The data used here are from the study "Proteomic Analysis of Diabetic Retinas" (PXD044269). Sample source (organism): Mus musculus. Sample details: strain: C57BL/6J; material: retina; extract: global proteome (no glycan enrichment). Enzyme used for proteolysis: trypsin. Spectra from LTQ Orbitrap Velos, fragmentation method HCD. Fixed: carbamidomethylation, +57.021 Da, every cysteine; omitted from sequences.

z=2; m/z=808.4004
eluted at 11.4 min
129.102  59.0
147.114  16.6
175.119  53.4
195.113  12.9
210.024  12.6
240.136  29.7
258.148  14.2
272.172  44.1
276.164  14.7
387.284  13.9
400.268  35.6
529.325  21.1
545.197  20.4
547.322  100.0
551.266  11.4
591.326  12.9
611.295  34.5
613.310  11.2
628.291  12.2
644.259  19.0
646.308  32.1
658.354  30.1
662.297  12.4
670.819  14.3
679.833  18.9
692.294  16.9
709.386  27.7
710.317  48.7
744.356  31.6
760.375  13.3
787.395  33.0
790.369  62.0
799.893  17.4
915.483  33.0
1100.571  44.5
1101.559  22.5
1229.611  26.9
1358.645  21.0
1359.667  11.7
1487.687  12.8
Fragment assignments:
- 175.119: y1
- 240.136: b2-H2O
- 258.148: b2
- 272.172: y2
- 400.268: y3
- 658.354: y5
- 670.819: y11-H2O^2
- 679.833: y11^2
- 744.356: y12^2
- 787.395: y6
- 799.893: precursor-NH3^2
- 915.483: y7
- 1100.571: y9
- 1229.611: y10
- 1358.645: y11
- 1487.687: y12
Peptide: KEEEGQKEEEKPR (very strong, 99%)
Mods: none
Molecular formula: C66H110N20O27
Calculated mass: 1614.7849 Da
Bonds covered: 10 of 12
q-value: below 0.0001
Taxon: Mus musculus
Observed mass: 1614.786 Da
Residues the ladder does not order: G5-Q6